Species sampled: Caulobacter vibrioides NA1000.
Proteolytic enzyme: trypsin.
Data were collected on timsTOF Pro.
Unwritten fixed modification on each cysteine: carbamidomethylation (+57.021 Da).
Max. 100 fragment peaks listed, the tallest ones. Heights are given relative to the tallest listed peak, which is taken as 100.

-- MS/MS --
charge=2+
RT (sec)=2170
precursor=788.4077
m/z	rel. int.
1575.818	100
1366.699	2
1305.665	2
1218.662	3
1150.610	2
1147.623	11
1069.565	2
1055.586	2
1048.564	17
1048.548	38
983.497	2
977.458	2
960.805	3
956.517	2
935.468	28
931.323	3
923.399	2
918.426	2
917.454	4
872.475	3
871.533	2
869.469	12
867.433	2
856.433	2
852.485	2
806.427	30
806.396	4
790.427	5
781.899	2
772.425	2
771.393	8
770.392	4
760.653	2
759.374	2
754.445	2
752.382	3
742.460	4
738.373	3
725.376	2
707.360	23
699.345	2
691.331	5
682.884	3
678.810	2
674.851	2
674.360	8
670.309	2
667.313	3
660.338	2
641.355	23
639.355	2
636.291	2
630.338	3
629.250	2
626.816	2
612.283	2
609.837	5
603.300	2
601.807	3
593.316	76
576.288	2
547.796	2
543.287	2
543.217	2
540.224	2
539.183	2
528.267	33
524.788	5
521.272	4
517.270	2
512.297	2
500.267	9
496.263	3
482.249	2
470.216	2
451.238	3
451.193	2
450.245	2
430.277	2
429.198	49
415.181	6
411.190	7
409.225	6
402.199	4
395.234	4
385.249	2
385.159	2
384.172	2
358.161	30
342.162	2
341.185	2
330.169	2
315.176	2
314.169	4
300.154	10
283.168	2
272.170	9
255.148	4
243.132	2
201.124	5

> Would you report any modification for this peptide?
No, none to report.

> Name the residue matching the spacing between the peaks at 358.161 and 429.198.
Between the peaks lies a gap of 71.037, matching alanine (A), for which the residue mass is 71.037.

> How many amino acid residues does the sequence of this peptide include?
It has 14 residues.

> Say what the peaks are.
y2 +PR at 272.170, y3 +H at 409.225, y4 +S at 496.263, y5 +P at 593.316, y6 +N at 707.360, y7 +V at 806.427, y8 +E at 935.468, y9 +L at 1048.548, y9++ at 524.788, y10 +V at 1147.623, y11 +A at 1218.662, y11++ at 609.837, y12++ +E at 674.360, b3 +DLE at 358.161, b4 +A at 429.198, b5 +V at 528.267, b6 +L at 641.355, b7 +E at 770.392, b8 +V at 869.469, b9 +N at 983.497, y2-NH3 at 255.148, y5-NH3 at 576.288, y8-H2O at 917.454, b4-H2O at 411.190, b7-H2O at 752.382, a2 at 201.124, a3 at 330.169, parent at 1575.818, LE internal at 243.132, EAV internal at 300.154, LEA internal at 314.169

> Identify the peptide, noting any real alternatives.
DLEAVLEVNPSHPR
Confidence: 99%

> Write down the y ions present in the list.
y2, y3, y4, y5, y6, y7, y8, y9, y10, y11 and y12.

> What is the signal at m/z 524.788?
The signal at m/z 524.788 is annotated y9++: the last 9 residues (LEVNPSHPR), charge 2+.